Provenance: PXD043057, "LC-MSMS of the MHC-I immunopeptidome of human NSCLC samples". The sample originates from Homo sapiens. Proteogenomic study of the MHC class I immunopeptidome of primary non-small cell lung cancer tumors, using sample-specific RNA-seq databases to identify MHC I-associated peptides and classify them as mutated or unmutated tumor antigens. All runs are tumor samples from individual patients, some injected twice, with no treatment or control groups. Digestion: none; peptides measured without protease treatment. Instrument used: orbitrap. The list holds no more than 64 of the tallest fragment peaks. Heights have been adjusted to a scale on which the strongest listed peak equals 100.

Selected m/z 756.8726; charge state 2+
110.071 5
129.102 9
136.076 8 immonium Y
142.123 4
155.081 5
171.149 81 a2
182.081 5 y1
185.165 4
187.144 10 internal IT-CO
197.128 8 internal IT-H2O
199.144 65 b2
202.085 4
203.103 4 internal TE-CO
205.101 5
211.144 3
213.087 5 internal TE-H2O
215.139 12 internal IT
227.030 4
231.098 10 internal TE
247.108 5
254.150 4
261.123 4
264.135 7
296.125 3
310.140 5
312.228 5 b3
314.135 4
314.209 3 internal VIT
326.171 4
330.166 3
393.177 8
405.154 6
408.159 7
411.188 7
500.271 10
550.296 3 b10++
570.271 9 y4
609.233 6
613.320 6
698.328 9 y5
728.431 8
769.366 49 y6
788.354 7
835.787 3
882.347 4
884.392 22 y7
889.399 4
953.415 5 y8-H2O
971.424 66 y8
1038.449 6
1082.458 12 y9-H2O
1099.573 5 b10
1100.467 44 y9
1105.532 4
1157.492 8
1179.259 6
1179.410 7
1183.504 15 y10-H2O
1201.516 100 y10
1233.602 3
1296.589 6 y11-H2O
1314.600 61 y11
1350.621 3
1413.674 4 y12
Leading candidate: VVITESDAQRTMY (99%)
Calculated mass: 1511.7290 Da; Bonds covered: 11 of 12; Observed mass: 1511.731 Da